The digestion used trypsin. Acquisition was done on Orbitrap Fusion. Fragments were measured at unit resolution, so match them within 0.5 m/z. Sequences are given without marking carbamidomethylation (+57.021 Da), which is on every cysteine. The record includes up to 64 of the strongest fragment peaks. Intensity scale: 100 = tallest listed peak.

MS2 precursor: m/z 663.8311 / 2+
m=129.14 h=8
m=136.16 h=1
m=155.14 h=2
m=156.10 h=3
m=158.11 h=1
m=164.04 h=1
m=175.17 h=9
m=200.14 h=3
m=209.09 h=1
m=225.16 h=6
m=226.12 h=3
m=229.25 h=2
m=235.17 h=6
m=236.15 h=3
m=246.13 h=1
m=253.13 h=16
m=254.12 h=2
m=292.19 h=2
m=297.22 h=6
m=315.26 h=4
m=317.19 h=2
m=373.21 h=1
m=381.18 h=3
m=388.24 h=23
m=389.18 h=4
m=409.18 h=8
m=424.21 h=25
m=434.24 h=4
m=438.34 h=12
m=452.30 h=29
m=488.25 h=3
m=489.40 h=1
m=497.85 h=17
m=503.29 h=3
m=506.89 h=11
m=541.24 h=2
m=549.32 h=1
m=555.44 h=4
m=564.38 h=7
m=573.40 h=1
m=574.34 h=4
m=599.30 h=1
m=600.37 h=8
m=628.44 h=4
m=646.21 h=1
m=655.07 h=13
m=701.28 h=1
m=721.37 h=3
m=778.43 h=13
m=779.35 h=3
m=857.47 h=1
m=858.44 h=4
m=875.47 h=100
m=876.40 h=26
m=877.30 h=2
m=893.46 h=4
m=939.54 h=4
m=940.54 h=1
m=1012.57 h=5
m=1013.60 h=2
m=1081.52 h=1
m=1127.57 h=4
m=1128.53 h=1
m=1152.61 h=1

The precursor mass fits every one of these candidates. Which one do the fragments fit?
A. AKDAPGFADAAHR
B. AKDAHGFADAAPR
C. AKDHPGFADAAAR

Candidate C: AKDHPGFADAAAR. Matches among the b and y ions: 9 for A, 10 for B and 23 for C.

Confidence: firm
Fragment annotation:
875.47 → y_9
452.30 → b_4
876.40 → y_9 13C
424.21 → a_4
388.24 → y_4
497.85 → y_10-H2O^2+
655.07 → precursor-H2O^2+
778.43 → y_8
438.34 → y_9^2+
506.89 → y_10^2+
175.17 → y_1
564.38 → y_11^2+
297.22 → b_3-H2O
1012.57 → y_10
574.34 → y_6
434.24 → b_4-H2O
628.44 → y_12^2+
315.26 → b_3
555.44 → y_11-H2O^2+
1127.57 → y_11
939.54 → b_9
389.18 → y_4 13C
858.44 → y_9-NH3
721.37 → y_7
779.35 → y_8 13C
503.29 → y_5
200.14 → b_2
317.19 → y_3
1013.60 → y_10 13C
1081.52 → b_11
1128.53 → y_11 13C
940.54 → b_9 13C
549.32 → b_5
1152.61 → b_12